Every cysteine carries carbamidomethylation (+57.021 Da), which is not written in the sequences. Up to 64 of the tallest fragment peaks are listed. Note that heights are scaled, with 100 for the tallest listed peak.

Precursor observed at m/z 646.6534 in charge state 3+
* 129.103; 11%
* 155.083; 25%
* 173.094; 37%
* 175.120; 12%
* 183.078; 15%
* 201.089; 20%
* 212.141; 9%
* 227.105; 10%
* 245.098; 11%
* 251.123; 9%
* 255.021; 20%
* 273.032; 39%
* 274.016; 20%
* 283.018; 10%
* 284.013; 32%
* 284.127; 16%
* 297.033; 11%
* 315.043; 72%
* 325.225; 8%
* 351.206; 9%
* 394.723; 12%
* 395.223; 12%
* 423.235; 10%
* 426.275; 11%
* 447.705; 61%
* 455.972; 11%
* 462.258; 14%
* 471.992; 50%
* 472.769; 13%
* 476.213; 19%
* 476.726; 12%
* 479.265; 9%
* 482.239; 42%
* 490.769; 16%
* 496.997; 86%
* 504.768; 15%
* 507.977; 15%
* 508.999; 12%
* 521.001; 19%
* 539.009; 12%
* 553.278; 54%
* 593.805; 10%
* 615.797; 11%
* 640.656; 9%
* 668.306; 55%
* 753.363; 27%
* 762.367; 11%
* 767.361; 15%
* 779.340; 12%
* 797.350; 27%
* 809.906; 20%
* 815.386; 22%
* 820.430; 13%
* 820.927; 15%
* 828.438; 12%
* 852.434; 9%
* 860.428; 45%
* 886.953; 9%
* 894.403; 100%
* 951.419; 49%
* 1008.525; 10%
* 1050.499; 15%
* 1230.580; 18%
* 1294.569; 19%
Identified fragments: y1 = 175.120; y4 = 482.239; y5 = 553.278; y6 = 668.306; y7 = 797.350; y8 = 894.403; y8(2+) = 447.705; y9 = 951.419; y9(2+) = 476.213; y10 = 1050.499; y14(2+) = 762.367; b2 = 201.089; y7-H2O = 779.340; y12-CH4SO = 1230.580; y14-H2O(2+) = 753.363; y15-H2O(2+) = 809.906; y16-H2O(2+) = 860.428; b2-H2O = 183.078; b3-H2O = 284.127; a2 = 173.094; internal GP = 155.083; internal PE = 227.105; internal PM(ox) = 245.098
Top candidate: EATLTKPM(ox)VGPEDAGSYR, probability 0.99
Formula: C82H132N22O30S | Calculated monoisotopic mass: 1936.9200 Da | Matched intensity: 49% | Bonds covered: 10 of 17 | Source protein: Izumo sperm-egg fusion protein 1 (IZUMO1, Q8IYV9) | Residues: 215-232 | Measured neutral mass: 1936.938 Da | Residues whose order the peaks leave open: E1-A2, T3-L4, T5-M8, G15-Y17

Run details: Derived from Homo sapiens. Proteolytic enzyme: trypsin. Tandem mass spectra were obtained by HCD.